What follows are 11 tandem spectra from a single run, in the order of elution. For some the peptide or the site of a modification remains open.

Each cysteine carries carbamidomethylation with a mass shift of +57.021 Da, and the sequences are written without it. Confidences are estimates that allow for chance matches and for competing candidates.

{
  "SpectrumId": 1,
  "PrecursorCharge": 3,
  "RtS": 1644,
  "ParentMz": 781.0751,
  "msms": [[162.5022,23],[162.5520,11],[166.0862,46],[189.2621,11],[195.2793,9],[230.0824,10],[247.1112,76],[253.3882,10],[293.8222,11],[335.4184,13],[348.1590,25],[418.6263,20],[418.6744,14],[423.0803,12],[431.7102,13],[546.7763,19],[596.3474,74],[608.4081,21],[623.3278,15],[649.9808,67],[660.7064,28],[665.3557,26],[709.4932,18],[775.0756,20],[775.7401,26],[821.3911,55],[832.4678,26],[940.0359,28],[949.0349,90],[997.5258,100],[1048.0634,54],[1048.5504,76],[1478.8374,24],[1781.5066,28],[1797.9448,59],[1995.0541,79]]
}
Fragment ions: y5+ = 596.3474, y7+ +HV = 832.4678, y16+ = 1797.9448, y18++ +PV = 997.5258, y18+++ = 665.3557, y19++ +T = 1048.0634, b2+ +VM[Oxidation] = 247.1112, b3+ +T = 348.1590, prec-H2O+++ = 775.0756
Top candidate: VM[Oxidation]TPVTSGKTS[Phospho]PVKHVPQPVR (low); or VM[Oxidation]TPVTS[Phospho]GKTSPVKHVPQPVR (very low); or VM[Oxidation]TPVT[Phospho]SGKTSPVKHVPQPVR (very low); or VM[Oxidation]TPVTSGKT[Phospho]SPVKHVPQPVR (very low)
The site of the modification is ambiguous.
Neutral mass: 2340.203 Da

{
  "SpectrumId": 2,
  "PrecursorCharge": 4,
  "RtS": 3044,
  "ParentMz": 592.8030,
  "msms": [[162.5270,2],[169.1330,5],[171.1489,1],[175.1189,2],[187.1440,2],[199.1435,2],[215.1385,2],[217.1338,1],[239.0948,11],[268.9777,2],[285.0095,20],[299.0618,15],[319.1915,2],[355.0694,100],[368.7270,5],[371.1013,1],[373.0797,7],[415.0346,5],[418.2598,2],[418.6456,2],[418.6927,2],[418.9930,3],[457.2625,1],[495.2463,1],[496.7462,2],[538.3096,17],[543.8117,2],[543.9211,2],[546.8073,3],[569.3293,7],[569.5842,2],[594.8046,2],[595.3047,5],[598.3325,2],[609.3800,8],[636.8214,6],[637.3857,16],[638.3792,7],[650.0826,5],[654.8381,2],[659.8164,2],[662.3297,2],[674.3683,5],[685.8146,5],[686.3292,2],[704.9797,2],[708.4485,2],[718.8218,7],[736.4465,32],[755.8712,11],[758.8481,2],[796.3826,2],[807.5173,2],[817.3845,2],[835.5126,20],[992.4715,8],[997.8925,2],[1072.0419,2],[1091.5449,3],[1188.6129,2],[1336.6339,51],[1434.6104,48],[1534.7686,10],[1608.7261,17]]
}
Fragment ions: y1+ +R = 175.1189, y5+ = 662.3297, y12+ = 1434.6104, b6+ = 538.3096, b7+ +V = 637.3857, b7++ = 319.1915, b8+ +V = 736.4465, b8++ = 368.7270, b9+ +V = 835.5126, b9++ = 418.2598, b13++ = 609.3800, y5-CH4SO+ = 598.3325, y12-H3PO4+ = 1336.6339, y14-H3PO4+ = 1534.7686, a8+ = 708.4485, a9+ = 807.5173, int. VV-CO = 171.1489, int. VV = 199.1435
Top candidate: RGPGLGVVVVPSVHQGS[Phospho]PM[Oxidation]KDR (high); or RGPGLGVVVVPS[Phospho]VHQGSPM[Oxidation]KDR (very low)
The site of the modification is ambiguous.
Error: -2.3 ppm; Neutral mass: 2367.183 Da; Order not shown by the fragments: R1-G6, P11-V13, H14-S17, P18-D21

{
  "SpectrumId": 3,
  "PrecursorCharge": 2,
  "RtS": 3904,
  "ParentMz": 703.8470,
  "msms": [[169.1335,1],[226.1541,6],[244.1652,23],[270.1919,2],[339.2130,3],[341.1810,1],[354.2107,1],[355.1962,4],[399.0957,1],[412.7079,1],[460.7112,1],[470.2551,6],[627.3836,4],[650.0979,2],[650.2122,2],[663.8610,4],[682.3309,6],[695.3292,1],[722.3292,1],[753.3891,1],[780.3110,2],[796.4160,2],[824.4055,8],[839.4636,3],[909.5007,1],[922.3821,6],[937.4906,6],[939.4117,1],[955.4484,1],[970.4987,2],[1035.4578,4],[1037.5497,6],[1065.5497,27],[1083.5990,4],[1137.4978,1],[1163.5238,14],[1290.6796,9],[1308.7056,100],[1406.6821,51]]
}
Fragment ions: y2+ +PK = 244.1652, y6+ = 627.3836, y8+ +PD = 839.4636, y9+ +M = 970.4987, y10+ +S[Phospho] = 1137.4978, b2+ +RL = 270.1919, b6+ = 780.3110, b8+ +AA = 922.3821, b9+ +L = 1035.4578, b10+ +Q = 1163.5238, y2-H2O+ = 226.1541, y3-H2O+ = 354.2107, y3-NH3+ = 355.1962, b3-H3PO4+ = 339.2130, b4-H3PO4+ = 470.2551, b6-H3PO4+ = 682.3309, b8-H3PO4+ = 824.4055, b8-H3PO4++ = 412.7079, b9-H3PO4+ = 937.4906, b10-H3PO4+ = 1065.5497, prec-NH3++ = 695.3292, prec+ = 1406.6821
Top candidate: RLS[Phospho]MPDAALQPK (very high)
Error: +0.4 ppm; Neutral mass: 1405.679 Da; Order not shown by the fragments: R1-L2, P5-D6, P11-K12

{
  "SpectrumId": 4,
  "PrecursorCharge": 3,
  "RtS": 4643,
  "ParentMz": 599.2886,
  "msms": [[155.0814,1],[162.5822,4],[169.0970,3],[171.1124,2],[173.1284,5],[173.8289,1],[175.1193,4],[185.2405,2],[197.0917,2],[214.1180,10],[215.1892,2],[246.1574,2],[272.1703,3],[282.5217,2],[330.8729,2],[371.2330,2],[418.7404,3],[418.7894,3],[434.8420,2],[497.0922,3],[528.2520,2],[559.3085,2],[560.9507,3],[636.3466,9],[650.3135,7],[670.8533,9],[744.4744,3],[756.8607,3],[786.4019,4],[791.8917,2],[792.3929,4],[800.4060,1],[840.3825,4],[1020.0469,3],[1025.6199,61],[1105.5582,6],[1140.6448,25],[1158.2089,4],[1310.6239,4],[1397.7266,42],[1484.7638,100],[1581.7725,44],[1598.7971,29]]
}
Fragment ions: y1+ +R = 175.1193, y2+ +P = 272.1703, y9+ = 1025.6199, y10+ +D = 1140.6448, y11++ +M = 636.3466, y14+++ +SGS[Phospho] = 528.2520, b2+ +VN = 214.1180, y12-H3PO4++ = 670.8533, y13-H3PO4+ = 1397.7266, y14-H3PO4+ = 1484.7638, y15-H3PO4+ = 1598.7971, y15-NH3++ = 840.3825, b2-NH3+ = 197.0917, int. GL = 171.1124
Top candidate: VNSGS[Phospho]MDGLNVTLRPR (high); or VNS[Phospho]GSMDGLNVTLRPR (very low)
The site of the modification is ambiguous.
Error: -0.5 ppm; Neutral mass: 1794.844 Da; Order not shown by the fragments: V1-N2, S3-S5, G8-R14

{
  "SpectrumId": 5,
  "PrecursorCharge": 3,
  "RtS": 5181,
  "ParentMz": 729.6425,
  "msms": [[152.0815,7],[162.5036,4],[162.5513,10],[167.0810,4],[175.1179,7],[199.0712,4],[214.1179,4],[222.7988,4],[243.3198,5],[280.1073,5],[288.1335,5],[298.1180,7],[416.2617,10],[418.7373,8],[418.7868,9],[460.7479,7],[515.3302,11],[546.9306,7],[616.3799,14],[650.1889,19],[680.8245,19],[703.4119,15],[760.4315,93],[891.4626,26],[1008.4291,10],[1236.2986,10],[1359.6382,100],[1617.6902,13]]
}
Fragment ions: y1+ +R = 175.1179, y3+ +QL = 416.2617, y4+ +V = 515.3302, y5+ +T = 616.3799, y6+ +S = 703.4119, y7+ +G = 760.4315, y8+ +M = 891.4626, b2-H2O+ = 298.1180, a2+ = 288.1335
Top candidate: EWSEQGS[Phospho]PGGSNMGSTVQLR (moderate); or EWS[Phospho]EQGSPGGSNMGSTVQLR (very low); or EWSEQGSPGGS[Phospho]NMGSTVQLR (very low)
The site of the modification is ambiguous.
Neutral mass: 2185.906 Da

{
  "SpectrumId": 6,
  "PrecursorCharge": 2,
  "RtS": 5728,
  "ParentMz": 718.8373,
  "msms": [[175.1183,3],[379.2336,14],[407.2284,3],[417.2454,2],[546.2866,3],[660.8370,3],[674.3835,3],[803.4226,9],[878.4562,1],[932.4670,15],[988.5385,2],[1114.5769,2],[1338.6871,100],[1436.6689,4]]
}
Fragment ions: y1+ +R = 175.1183, y3+ +IE = 417.2454, y4+ +E = 546.2866, y5+ +K = 674.3835, y6+ +E = 803.4226, y7+ +E = 932.4670, y9-H3PO4+ = 1114.5769, b4-H3PO4+ = 407.2284, prec+ = 1436.6689
Top candidate: [Gln->pyro-Glu]-QIS[Phospho]IEEKEIER (very high)
Error: +0.3 ppm; Neutral mass: 1435.660 Da; Order not shown by the fragments: Q1-I4, I9-E10

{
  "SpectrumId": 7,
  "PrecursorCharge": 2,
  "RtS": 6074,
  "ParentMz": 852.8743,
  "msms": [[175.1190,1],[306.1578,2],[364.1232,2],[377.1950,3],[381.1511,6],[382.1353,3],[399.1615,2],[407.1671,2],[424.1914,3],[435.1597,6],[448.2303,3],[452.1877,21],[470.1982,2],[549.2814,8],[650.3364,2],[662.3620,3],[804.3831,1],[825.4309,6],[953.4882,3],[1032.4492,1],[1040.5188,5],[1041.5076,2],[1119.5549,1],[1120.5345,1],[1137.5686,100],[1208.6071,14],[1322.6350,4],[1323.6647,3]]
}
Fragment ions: y1+ +R = 175.1190, y2+ +M = 306.1578, y3+ +A = 377.1950, y4+ +A = 448.2303, y5+ +T = 549.2814, y6+ +I = 662.3620, y7+ +Y = 825.4309, y8+ +Q = 953.4882, y9+ +S = 1040.5188, y10+ +P = 1137.5686, y11+ +A = 1208.6071, y12+ +N = 1322.6350, y10-H2O+ = 1119.5549, y10-NH3+ = 1120.5345, b5-H3PO4+ = 399.1615, b6-H3PO4+ = 470.1982
Top candidate: SS[Phospho]GANAPSQYITAAMR (low); or S[Phospho]SGANAPSQYITAAMR (low)
The site of the modification is ambiguous.
Neutral mass: 1703.734 Da

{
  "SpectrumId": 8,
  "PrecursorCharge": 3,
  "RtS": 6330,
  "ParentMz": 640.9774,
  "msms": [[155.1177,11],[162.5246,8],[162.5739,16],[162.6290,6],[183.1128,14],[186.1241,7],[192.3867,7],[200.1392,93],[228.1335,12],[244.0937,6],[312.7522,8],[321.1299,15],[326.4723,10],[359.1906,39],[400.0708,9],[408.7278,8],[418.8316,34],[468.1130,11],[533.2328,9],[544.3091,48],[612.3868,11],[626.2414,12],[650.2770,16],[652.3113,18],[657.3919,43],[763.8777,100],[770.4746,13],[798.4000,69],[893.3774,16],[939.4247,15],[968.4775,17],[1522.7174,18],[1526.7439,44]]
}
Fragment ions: y3+ +PDK = 359.1906, y5+ +GK = 544.3091, y6+ +I = 657.3919, y7+ +L = 770.4746, b2+ +NL = 228.1335, y15-H3PO4++ = 798.4000, a2+ = 200.1392, int. GK = 186.1241, int. NE = 244.0937
Top candidate: NLPS[Phospho]LGDNEMLIGKPDK (high)
Error: +2.1 ppm; Neutral mass: 1919.910 Da; Order not shown by the fragments: N1-L2, P3-M10, G13-K14, P15-K17

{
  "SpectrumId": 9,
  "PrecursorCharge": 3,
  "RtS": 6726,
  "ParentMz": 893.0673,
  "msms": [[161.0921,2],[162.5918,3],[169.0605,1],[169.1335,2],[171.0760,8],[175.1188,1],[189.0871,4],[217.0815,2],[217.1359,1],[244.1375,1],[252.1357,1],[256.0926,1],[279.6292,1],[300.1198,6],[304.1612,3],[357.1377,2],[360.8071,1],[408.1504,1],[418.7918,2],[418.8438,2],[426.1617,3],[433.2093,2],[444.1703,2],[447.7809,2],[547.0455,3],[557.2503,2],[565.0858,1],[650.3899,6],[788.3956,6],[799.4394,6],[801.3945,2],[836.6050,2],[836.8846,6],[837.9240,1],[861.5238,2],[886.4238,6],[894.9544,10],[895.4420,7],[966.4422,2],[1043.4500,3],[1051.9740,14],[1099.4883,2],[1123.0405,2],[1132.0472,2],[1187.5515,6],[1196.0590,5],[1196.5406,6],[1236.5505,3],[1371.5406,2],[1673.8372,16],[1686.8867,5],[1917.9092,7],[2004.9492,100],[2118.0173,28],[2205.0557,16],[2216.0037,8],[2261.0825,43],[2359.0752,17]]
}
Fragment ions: y1+ +R = 175.1188, y2+ +E = 304.1612, y3+ +E = 433.2093, y6+ +PIR = 799.4394, y7+ +S[Phospho] = 966.4422, y13++ = 836.8846, y14++ +V = 886.4238, y17++ +SED = 1051.9740, y18+ +I = 2216.0037, b2+ +ST = 189.0871, y14-H3PO4+ = 1673.8372, y15-H3PO4++ = 894.9544, y16-H3PO4+ = 1917.9092, y17-H3PO4+ = 2004.9492, y17-NH3++ = 1043.4500, y18-H3PO4+ = 2118.0173, y18-H2O++ = 1099.4883, y19-H3PO4+ = 2205.0557, y21-H3PO4++ = 1196.0590, y21-NH3++ = 1236.5505, b2-H2O+ = 171.0760, b3-H2O+ = 300.1198, b4-H2O+ = 357.1377, b5-H2O+ = 444.1703, b6-H2O+ = 557.2503, a2+ = 161.0921, int. SE = 217.0815
Top candidate: STEGSISEDVFTESELS[Phospho]PIREER (high)
Error: -0.1 ppm; Neutral mass: 2676.180 Da; Order not shown by the fragments: S1-T2, E3-S5, S7-D9, F11-L16, P18-R20

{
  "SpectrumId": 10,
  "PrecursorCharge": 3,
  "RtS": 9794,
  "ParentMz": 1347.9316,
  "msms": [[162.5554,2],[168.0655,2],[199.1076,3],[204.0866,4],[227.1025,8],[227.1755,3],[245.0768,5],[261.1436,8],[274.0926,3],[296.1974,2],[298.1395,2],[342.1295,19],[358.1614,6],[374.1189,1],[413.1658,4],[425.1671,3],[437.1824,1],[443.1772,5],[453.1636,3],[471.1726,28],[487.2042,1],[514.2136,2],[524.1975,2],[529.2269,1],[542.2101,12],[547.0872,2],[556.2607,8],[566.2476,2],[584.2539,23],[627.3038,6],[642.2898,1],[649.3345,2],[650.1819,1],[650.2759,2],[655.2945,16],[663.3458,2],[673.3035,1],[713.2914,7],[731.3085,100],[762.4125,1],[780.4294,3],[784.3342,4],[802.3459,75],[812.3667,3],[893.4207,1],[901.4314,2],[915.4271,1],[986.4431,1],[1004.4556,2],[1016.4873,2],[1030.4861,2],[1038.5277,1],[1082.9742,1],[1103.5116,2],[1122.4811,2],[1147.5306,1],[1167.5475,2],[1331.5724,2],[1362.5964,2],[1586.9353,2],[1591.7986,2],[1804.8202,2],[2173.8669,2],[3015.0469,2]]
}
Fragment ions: y2+ +LE = 261.1436, y6+ = 731.3085, y7+ +A = 802.3459, y8+ +I = 915.4271, y9+ +T = 1016.4873, y10+ +S = 1103.5116, b2+ +LL = 227.1755, b7+ = 780.4294, b9+ +EE = 1038.5277, b10+ +E = 1167.5475, b15+ = 1804.8202, y4-H2O+ = 487.2042, y6-H2O+ = 713.2914, y7-H2O+ = 784.3342, b3-H2O+ = 296.1974, b6-H2O+ = 663.3458, b7-H2O+ = 762.4125, b14-H3PO4+ = 1591.7986, b18-H3PO4++ = 1004.4556, int. PE-CO = 199.1076, int. PE = 227.1025, int. ED = 245.0768, int. APE = 298.1395, int. PED = 342.1295, int. VEE = 358.1614, int. EDE = 374.1189, int. APED = 413.1658, int. PEDE = 471.1726, int. PEDEL = 584.2539
Top candidate: LLSFGYVEEENKS[Phospho]LDDDASSITSEQTSTIAPEDELE (low); or LLSFGYVEEENKSLDDDASSITS[Phospho]EQTSTIAPEDELE (very low); or LLSFGYVEEENKSLDDDASS[Phospho]ITSEQTSTIAPEDELE (very low); or LLSFGYVEEENKSLDDDAS[Phospho]SITSEQTSTIAPEDELE (very low)
The site of the modification is ambiguous.
Neutral mass: 4040.773 Da

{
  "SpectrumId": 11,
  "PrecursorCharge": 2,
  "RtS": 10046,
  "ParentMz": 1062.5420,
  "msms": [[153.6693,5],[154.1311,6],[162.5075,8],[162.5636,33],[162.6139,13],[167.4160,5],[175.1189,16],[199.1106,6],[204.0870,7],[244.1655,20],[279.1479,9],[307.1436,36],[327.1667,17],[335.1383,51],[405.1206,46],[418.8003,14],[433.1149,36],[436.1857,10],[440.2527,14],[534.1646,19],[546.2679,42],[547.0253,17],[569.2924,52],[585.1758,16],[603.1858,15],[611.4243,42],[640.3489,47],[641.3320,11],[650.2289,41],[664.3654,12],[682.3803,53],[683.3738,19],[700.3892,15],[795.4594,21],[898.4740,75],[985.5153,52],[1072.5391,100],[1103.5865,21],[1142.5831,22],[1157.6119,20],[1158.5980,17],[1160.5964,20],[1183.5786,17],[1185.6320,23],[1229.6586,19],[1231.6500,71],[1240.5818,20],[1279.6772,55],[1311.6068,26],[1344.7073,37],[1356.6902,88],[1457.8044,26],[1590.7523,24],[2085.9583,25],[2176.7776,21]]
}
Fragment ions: y1+ +R = 175.1189, y5+ = 611.4243, y10+ = 1103.5865, y11+ +G = 1160.5964, y12+ +A = 1231.6500, y13+ +I = 1344.7073, y14+ +L = 1457.8044, y11-H2O+ = 1142.5831, y13-NH3++ = 664.3654, b4-H3PO4+ = 327.1667, b5-H3PO4+ = 440.2527, b6-H3PO4+ = 569.2924, b7-H3PO4+ = 682.3803, b8-H3PO4+ = 795.4594
Top candidate: S[Phospho]GSILELIAGGSTCSPLLLR (moderate); or SGS[Phospho]ILELIAGGSTCSPLLLR (very low)
The site of the modification is ambiguous.
Neutral mass: 2123.069 Da

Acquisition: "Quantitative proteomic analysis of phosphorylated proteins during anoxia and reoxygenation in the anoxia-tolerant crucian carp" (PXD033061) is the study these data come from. Sample organism: Carassius carassius. Sample details: material: brain; extract: phosphopeptides (TiO2 enrichment). Cleavage enzyme: trypsin. MS/MS acquired on Q Exactive.